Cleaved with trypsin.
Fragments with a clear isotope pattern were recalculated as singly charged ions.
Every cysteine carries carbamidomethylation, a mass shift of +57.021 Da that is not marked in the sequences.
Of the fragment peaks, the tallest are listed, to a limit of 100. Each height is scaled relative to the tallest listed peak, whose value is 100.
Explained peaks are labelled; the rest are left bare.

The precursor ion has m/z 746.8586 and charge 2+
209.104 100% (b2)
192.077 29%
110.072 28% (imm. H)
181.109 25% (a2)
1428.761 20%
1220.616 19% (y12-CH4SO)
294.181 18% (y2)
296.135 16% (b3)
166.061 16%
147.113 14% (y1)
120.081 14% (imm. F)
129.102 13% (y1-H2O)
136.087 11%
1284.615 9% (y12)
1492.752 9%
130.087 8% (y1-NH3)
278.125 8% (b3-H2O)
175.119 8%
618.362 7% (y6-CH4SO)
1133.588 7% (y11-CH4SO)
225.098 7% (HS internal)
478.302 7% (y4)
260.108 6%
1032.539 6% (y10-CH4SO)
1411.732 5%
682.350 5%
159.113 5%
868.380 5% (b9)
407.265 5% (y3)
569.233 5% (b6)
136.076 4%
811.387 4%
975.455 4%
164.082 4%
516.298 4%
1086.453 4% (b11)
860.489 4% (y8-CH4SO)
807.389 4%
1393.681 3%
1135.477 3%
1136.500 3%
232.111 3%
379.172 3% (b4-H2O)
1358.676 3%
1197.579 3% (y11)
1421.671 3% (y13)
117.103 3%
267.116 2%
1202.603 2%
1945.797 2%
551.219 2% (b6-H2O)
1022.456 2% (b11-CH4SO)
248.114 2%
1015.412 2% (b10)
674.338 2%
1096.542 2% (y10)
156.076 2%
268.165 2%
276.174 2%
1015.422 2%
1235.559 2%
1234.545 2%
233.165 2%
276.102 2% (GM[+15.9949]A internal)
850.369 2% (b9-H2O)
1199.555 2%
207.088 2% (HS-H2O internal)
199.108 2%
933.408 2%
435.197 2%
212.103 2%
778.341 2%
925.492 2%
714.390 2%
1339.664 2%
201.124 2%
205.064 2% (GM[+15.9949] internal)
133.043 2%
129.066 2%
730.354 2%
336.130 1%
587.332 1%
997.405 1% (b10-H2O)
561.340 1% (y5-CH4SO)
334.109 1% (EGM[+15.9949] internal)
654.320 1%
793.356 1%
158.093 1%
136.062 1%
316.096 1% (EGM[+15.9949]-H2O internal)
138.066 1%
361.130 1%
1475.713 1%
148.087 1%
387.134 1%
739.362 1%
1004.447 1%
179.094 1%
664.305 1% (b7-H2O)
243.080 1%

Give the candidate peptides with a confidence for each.
AHSTGDIEGM[+15.9949]ALFK - very strong

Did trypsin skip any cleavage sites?
No missed cleavages.